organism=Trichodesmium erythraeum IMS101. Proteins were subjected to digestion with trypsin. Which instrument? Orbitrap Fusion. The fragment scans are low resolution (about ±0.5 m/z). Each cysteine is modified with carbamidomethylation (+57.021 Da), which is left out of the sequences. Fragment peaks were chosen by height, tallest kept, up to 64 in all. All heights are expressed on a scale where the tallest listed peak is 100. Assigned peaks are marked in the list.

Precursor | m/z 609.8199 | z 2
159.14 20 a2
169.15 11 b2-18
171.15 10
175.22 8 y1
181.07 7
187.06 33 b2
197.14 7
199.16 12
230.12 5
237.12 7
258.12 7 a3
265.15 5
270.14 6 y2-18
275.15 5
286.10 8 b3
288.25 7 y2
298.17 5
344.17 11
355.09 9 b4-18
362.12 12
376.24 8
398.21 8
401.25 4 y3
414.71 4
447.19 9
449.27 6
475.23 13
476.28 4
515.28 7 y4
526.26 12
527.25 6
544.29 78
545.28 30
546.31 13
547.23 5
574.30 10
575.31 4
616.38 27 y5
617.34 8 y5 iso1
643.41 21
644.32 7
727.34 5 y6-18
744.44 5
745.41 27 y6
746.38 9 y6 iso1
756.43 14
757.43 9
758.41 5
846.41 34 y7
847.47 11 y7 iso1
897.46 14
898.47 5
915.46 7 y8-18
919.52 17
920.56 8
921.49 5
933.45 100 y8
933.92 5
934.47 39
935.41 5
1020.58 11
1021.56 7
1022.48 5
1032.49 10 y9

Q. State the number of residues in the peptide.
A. 11 amino acid residues.

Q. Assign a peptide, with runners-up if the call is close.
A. DAVSTETNILR
Assignment confidence: near certain

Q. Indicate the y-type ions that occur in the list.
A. y1, y2, y3, y4, y5, y6, y7, y8 and y9.

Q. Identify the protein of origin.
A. Transglutaminase-like (Tery_1534, Q115K9), residues 390 to 400.

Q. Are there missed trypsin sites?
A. No, none.